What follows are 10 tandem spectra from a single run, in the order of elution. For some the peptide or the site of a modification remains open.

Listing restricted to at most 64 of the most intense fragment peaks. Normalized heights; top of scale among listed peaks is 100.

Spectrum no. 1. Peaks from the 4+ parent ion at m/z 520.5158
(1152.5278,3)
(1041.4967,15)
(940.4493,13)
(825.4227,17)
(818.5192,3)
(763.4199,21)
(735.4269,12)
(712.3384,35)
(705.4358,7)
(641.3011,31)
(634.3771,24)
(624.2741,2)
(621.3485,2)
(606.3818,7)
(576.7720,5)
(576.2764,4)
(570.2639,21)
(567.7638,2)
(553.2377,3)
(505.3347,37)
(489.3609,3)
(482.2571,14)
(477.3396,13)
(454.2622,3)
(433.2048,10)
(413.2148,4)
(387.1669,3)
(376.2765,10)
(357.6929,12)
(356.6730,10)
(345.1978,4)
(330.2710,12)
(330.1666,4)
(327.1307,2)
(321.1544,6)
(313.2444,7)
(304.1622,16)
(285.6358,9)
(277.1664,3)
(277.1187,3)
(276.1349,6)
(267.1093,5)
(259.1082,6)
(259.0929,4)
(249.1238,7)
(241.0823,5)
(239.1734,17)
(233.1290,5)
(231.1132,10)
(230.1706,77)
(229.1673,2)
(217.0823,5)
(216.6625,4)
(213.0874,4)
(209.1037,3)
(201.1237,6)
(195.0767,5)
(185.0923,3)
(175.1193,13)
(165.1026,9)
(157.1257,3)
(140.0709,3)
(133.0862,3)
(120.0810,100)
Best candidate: K(+229.16)FEEFQTDLAAHEER (prob. 98%)
Precursor error: +3.3 ppm | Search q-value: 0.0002
Peak identities:
120.0810 → F immonium
175.1193 → y1
209.1037 → internal AH
217.0823 → internal TD
230.1706 → cleaved tag
241.0823 → internal EE-H2O
259.0929 → internal EE
267.1093 → internal HE
276.1349 → internal FQ
277.1187 → y4-NH3²⁺
285.6358 → y4²⁺
304.1622 → y2
321.1544 → y5²⁺
330.1666 → internal TDL
330.2710 → a1
356.6730 → y6²⁺
413.2148 → y7²⁺
433.2048 → y3
477.3396 → a2
505.3347 → b2
553.2377 → y4-NH3
570.2639 → y4
576.2764 → y10-H2O²⁺
576.7720 → y10-NH3²⁺
606.3818 → a3
624.2741 → y5-NH3
634.3771 → b3
641.3011 → y5
712.3384 → y6
735.4269 → a4
763.4199 → b4
825.4227 → y7
940.4493 → y8
1041.4967 → y9
1152.5278 → y10-NH3

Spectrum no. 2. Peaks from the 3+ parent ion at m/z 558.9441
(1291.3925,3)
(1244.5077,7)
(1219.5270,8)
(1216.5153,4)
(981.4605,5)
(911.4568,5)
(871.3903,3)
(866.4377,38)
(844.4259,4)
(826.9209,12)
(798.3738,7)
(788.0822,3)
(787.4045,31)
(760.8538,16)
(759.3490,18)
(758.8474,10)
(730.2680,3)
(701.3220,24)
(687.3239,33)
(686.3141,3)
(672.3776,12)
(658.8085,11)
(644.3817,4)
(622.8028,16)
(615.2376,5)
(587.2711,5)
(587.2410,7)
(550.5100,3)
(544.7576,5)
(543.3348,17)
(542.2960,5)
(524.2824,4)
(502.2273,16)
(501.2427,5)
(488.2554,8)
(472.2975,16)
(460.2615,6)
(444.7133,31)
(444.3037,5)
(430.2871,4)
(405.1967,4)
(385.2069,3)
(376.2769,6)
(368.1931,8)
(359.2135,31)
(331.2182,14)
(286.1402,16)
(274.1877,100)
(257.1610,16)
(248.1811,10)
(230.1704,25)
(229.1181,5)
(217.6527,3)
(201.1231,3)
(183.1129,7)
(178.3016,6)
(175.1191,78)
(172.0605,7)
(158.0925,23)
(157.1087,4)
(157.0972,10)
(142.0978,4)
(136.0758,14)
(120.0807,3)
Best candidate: (+229.16)-ELAEDGYSGVEVR and a sodium ion in place of a proton (+21.982 Da), position not fixed by the fragments (prob. 90%)
Peak identities:
136.0758 → Y immonium
157.0972 → internal GV
157.1087 → y1-H2O
158.0925 → y1-NH3
175.1191 → y1
230.1704 → cleaved tag
257.1610 → y2-NH3
274.1877 → y2
331.2182 → a1
359.2135 → b1
444.3037 → a2
444.7133 → y8²⁺
472.2975 → b2
502.2273 → y9²⁺
524.2824 → y4
543.3348 → b3
644.3817 → a4
658.8085 → y12²⁺
672.3776 → b4
787.4045 → b5
844.4259 → b6
871.3903 → y8-NH3

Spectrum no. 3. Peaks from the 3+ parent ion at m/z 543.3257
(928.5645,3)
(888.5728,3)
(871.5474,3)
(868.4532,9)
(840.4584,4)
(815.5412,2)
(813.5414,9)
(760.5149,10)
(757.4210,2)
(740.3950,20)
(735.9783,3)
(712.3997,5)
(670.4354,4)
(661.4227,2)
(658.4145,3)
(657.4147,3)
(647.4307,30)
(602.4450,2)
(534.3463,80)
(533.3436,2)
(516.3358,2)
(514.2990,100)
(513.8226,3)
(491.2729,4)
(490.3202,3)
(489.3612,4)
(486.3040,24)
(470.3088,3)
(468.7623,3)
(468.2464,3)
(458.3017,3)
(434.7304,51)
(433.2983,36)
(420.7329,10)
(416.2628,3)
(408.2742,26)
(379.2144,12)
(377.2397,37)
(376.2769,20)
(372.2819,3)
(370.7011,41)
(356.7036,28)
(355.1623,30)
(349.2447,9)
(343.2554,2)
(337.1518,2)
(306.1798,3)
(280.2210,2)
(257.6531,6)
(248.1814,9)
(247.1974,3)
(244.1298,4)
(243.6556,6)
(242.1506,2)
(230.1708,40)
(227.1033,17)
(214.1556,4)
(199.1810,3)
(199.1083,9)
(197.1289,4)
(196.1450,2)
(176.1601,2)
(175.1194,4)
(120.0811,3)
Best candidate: (+229.16)-FHPEQLITGK(+229.16) (prob. 99%)
Precursor error: +3.3 ppm | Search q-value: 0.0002
Peak identities:
120.0811 → F immonium
199.1083 → internal PE-CO
214.1556 → internal QL-CO
227.1033 → internal PE
230.1708 → cleaved tag
242.1506 → internal QL
257.6531 → b2²⁺
306.1798 → b3²⁺
337.1518 → internal PEQ-H2O
349.2447 → a1
355.1623 → internal PEQ
370.7011 → b4²⁺
376.2769 → y1
377.2397 → b1
433.2983 → y2
434.7304 → b5²⁺
468.2464 → internal PEQL
486.3040 → a2
491.2729 → b6²⁺
514.2990 → b2
516.3358 → y3-H2O
534.3463 → y3
647.4307 → y4
712.3997 → a4
740.3950 → b4
760.5149 → y5
840.4584 → a5
868.4532 → b5
871.5474 → y6-NH3
888.5728 → y6

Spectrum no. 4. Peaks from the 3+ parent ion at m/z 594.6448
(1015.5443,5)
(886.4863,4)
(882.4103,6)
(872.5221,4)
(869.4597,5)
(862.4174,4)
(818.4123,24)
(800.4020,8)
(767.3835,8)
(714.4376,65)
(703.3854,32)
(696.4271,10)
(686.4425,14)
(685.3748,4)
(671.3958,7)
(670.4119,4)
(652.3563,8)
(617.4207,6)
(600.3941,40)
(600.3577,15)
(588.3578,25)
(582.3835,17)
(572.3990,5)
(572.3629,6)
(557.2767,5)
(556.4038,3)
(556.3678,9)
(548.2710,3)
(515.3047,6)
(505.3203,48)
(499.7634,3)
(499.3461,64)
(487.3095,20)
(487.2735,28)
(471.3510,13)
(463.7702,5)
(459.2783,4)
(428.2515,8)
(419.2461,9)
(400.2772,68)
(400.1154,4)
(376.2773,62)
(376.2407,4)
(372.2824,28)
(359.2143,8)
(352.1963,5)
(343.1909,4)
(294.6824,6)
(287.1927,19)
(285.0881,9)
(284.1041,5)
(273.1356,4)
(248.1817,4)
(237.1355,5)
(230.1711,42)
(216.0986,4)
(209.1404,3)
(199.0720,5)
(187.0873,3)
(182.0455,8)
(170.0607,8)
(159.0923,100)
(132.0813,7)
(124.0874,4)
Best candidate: (+229.16)-GIVTNWDDM(+15.99)EK(+229.16) (prob. 99%)
Precursor error: +3.0 ppm | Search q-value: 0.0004
Peak identities:
159.0923 → W immonium
216.0986 → internal TN
230.1711 → cleaved tag
287.1927 → b1
372.2824 → a2
376.2773 → y1
400.2772 → b2
428.2515 → internal IVTN
471.3510 → a3
487.3095 → y2-H2O
499.3461 → b3
505.3203 → y2
572.3990 → a4
582.3835 → b4-H2O
588.3578 → y3-CH4SO
600.3941 → b4
652.3563 → y3
686.4425 → a5
696.4271 → b5-H2O
703.3854 → y4-CH4SO
714.4376 → b5
767.3835 → y4
818.4123 → y5-CH4SO
882.4103 → y5
1015.5443 → b7

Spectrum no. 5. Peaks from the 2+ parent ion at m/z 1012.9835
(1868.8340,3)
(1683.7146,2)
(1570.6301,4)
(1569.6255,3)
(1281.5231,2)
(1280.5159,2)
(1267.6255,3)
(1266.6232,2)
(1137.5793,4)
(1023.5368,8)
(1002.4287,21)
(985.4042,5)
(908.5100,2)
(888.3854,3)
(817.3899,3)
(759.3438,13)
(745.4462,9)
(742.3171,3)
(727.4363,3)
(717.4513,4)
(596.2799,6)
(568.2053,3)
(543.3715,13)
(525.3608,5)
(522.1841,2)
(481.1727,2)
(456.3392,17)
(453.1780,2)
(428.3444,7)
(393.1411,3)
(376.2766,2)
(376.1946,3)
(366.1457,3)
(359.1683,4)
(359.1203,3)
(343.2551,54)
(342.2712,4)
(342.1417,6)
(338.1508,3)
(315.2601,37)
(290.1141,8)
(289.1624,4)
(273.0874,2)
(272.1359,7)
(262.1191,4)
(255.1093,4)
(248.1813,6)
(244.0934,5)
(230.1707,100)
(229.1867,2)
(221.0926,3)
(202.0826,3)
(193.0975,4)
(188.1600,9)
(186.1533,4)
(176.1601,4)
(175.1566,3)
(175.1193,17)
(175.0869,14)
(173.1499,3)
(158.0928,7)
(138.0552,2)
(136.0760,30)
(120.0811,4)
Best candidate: (+229.16)-LISW(+15.99)YDNEYGYSNR (prob. 90%)
Precursor error: +2.3 ppm | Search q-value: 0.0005
Peak identities:
136.0760 → Y immonium
158.0928 → y1-NH3
175.1193 → y1
193.0975 → internal YG-CO
202.0826 → internal SN
221.0926 → internal YG
230.1707 → cleaved tag
244.0934 → internal NE
262.1191 → internal SW(+15.99)-CO
272.1359 → y2-NH3
289.1624 → y2
290.1141 → internal SW(+15.99)
315.2601 → a1
338.1508 → internal W(+15.99)Y-CO
343.2551 → b1
359.1203 → internal DNE
359.1683 → y3-NH3
366.1457 → internal W(+15.99)Y
376.1946 → y3
393.1411 → internal YDN
428.3444 → a2
453.1780 → internal SW(+15.99)Y
456.3392 → b2
481.1727 → internal W(+15.99)YD
522.1841 → internal YDNE
525.3608 → b3-H2O
543.3715 → b3
568.2053 → internal SW(+15.99)YD
596.2799 → y5
717.4513 → a4
727.4363 → b4-H2O
742.3171 → y6-NH3
745.4462 → b4
759.3438 → y6
888.3854 → y7
908.5100 → b5
985.4042 → y8-NH3
1002.4287 → y8
1023.5368 → b6
1137.5793 → b7
1266.6232 → b8
1267.6255 → b8 M+1
1280.5159 → y10
1281.5231 → y10 M+1
1569.6255 → y12
1570.6301 → y12 M+1

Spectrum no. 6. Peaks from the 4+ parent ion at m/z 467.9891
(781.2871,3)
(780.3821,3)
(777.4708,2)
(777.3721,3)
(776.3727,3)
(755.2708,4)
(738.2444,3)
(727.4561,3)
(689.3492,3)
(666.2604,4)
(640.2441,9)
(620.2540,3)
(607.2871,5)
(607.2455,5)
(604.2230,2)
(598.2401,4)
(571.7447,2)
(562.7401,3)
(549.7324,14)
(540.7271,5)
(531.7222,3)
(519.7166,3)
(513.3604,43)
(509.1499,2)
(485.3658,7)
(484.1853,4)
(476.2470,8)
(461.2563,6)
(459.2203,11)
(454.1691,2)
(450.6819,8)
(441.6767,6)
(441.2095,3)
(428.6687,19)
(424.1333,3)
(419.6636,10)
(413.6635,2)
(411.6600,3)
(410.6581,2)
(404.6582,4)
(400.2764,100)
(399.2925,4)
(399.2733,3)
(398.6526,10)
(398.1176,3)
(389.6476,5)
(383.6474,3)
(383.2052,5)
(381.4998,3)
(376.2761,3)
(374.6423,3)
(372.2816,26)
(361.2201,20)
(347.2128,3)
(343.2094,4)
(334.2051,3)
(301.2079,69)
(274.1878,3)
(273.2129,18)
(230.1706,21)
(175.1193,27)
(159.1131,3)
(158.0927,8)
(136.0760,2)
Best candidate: (+229.16)-AVLVDLEPGTMDSVR with a calcium ion in place of two protons (+37.947 Da) (unlocalised) (prob. 90%)
Peak identities:
158.0927 → y1-NH3
175.1193 → y1
230.1706 → cleaved tag
273.2129 → a1
274.1878 → y2
301.2079 → b1
343.2094 → y3-H2O
361.2201 → y3
372.2816 → a2
400.2764 → b2
459.2203 → y4-NH3
476.2470 → y4
485.3658 → a3
513.3604 → b3
562.7401 → y10-H2O²⁺
571.7447 → y10²⁺
607.2871 → y5
620.2540 → y11-H2O²⁺
727.4561 → b5

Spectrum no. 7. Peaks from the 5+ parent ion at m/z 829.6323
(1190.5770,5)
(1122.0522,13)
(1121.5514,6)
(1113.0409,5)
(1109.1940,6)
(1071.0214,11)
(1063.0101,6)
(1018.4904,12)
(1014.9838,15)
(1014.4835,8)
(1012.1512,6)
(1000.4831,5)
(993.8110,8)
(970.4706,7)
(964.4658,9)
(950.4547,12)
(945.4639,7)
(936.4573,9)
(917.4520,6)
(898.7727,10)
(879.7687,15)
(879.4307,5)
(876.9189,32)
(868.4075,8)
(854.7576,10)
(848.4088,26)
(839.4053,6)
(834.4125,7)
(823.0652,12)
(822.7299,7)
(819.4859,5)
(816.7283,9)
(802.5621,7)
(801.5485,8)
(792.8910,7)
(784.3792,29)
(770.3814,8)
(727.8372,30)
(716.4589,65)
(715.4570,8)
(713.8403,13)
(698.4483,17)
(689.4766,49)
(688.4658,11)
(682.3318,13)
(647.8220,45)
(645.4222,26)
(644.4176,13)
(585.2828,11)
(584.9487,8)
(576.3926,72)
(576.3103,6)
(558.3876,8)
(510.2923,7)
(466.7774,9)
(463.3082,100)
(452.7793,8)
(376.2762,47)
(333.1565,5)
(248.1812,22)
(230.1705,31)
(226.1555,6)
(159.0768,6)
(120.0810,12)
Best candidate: (+229.16)-K(+229.16)ESESC(+57.02)DC(+57.02)LQGFQLTHSLGGGTGSGMGTLLISK(+229.16) via the M+1 peak (prob. 99%)
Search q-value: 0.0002
Peak identities:
120.0810 → F immonium
159.0768 → internal GT
230.1705 → cleaved tag
333.1565 → internal QGF
376.2762 → y1
463.3082 → y2
466.7774 → b4²⁺
510.2923 → b5²⁺
558.3876 → y3-H2O
576.3926 → y3
647.8220 → b7²⁺
689.4766 → y4
727.8372 → b8²⁺
784.3792 → b9²⁺
802.5621 → y5
822.7299 → b17³⁺
823.0652 → b17³⁺ M+1
839.4053 → b10-H2O²⁺
848.4088 → b10²⁺
868.4075 → b11-NH3²⁺
876.9189 → b11²⁺
879.4307 → b19³⁺
879.7687 → b19³⁺ M+1
917.4520 → b21³⁺
950.4547 → b12²⁺
1014.4835 → b13²⁺
1014.9838 → b13²⁺ M+1
1071.0214 → b14²⁺
1113.0409 → b15-NH3²⁺
1121.5514 → b15²⁺
1122.0522 → b15²⁺ M+1

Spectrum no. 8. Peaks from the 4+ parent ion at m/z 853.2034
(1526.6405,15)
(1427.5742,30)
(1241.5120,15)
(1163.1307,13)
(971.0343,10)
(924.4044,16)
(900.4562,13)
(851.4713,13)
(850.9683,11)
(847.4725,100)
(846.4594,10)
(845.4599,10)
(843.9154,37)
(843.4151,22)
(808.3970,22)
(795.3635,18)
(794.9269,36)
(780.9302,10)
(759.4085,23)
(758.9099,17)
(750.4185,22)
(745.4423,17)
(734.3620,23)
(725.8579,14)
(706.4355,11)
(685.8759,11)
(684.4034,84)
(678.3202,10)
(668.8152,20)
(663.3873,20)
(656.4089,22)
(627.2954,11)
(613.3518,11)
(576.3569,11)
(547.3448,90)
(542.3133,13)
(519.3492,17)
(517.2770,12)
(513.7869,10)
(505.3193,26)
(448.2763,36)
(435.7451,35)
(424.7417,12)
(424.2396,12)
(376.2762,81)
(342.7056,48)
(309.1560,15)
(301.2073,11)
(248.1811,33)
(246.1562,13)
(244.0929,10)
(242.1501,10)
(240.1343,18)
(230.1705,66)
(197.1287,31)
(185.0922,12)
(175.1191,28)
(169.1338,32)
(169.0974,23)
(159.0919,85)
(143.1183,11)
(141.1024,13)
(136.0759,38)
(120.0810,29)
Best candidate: (+229.16)-RRGSGS(+79.97)VDETLFALPAASEPVIPSSAEK(+229.16) (prob. 65%); alternatively (+229.16)-RRGS(+79.97)GSVDETLFALPAASEPVIPSSAEK(+229.16) (prob. 20%)
Peak identities under the best match:
120.0810 → F immonium
230.1705 → cleaved tag
240.1343 → internal PAA
376.2762 → y1
424.2396 → y6²⁺
424.7417 → y6²⁺ M+1
505.3193 → y2
513.7869 → b8-H3PO4²⁺
576.3569 → y3
627.2954 → b9²⁺
663.3873 → y4
668.8152 → b10-H2O²⁺
734.3620 → b11²⁺
750.4185 → y5
758.9099 → b12-H3PO4²⁺
759.4085 → b12-H3PO4²⁺ M+1
843.4151 → b13²⁺
843.9154 → b13²⁺ M+1
847.4725 → y6
850.9683 → b14-H3PO4²⁺
851.4713 → b14-H3PO4²⁺ M+1

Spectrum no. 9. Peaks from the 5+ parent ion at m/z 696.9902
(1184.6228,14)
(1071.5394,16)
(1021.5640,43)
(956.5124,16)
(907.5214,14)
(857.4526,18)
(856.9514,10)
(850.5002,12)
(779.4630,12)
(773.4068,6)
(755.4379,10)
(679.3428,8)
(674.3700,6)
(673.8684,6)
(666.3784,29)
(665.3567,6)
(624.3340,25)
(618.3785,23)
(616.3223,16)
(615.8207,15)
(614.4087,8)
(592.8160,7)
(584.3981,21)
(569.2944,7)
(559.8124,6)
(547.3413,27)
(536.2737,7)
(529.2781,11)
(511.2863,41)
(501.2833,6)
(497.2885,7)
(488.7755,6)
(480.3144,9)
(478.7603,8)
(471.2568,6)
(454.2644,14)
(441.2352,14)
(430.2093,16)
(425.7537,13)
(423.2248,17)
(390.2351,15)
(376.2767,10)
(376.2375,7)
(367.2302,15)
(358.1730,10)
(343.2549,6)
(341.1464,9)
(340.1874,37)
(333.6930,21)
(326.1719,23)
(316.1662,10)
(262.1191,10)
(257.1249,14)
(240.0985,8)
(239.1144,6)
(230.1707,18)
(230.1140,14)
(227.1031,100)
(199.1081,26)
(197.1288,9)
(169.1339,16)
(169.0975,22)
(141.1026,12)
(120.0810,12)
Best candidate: (+229.16)-HIADLAGNPEVILPVPAFNVIN(+0.98)GGSHAGNK(+229.16) (prob. 99%)
Precursor error: +6.2 ppm | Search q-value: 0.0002
Peak identities:
120.0810 → F immonium
141.1026 → internal PA-CO
169.0975 → internal PA
169.1339 → internal PV-CO
197.1288 → internal PV
199.1081 → internal PE-CO
227.1031 → internal PE
230.1707 → cleaved tag
262.1191 → internal FN
316.1662 → internal PAF
326.1719 → internal PEV
333.6930 → b4²⁺
341.1464 → internal NPE
367.2302 → b1
376.2767 → y1
390.2351 → b5²⁺
425.7537 → b6²⁺
430.2093 → internal PAFN
454.2644 → b7²⁺
478.7603 → y8²⁺
480.3144 → b2
511.2863 → b8²⁺
529.2781 → internal PAFNV
536.2737 → y9²⁺
547.3413 → y3
559.8124 → b9²⁺
592.8160 → y10²⁺
615.8207 → b10-NH3²⁺
616.3223 → b10-NH3²⁺ M+1
618.3785 → y4
624.3340 → b10²⁺
665.3567 → b11-NH3²⁺
666.3784 → b4
673.8684 → b11²⁺
674.3700 → b11²⁺ M+1
755.4379 → y5
779.4630 → b5
850.5002 → b6
856.9514 → y15²⁺
857.4526 → y15²⁺ M+1
907.5214 → b7
956.5124 → y8
1021.5640 → b8
1071.5394 → y9
1184.6228 → y10

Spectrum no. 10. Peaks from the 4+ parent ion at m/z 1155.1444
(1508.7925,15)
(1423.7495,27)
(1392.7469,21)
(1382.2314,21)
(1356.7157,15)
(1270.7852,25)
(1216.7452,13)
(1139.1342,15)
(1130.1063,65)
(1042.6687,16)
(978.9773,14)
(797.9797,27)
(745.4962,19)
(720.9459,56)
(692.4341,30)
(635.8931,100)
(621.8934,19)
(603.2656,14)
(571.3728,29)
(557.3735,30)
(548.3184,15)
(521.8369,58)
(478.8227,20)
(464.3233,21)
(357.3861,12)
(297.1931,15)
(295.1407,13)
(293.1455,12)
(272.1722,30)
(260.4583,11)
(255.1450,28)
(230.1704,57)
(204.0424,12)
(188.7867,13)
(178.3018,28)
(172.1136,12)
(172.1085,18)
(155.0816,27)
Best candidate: (+229.16)-TGK(+229.16)PLSVELGP(+15.99)GIMGAIFDGIQRPLSDISSQTQSIYIPR via the M+1 peak (prob. 60%); alternatively (+229.16)-TGK(+229.16)PLSVELGPGIM(+15.99)GAIFDGIQRPLSDISSQTQSIYIPR via the M+1 peak (prob. 30%)
Peak identities under the best match:
230.1704 → cleaved tag
255.1450 → y2-NH3
272.1722 → y2
521.8369 → b6²⁺
548.3184 → y4
571.3728 → b7²⁺
635.8931 → b8²⁺
692.4341 → b9²⁺
720.9459 → b10²⁺
745.4962 → b3
1042.6687 → b6
1130.1063 → y20²⁺
1270.7852 → b8
1392.7469 → y12

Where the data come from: Taxonomy: Mus musculus. Experimental condition: material: spinal cord, Triton X-100 insoluble fraction; extract: 0.5% Triton X-100 insoluble fraction. The digestion used trypsin. These spectra were measured on Orbitrap Fusion Lumos.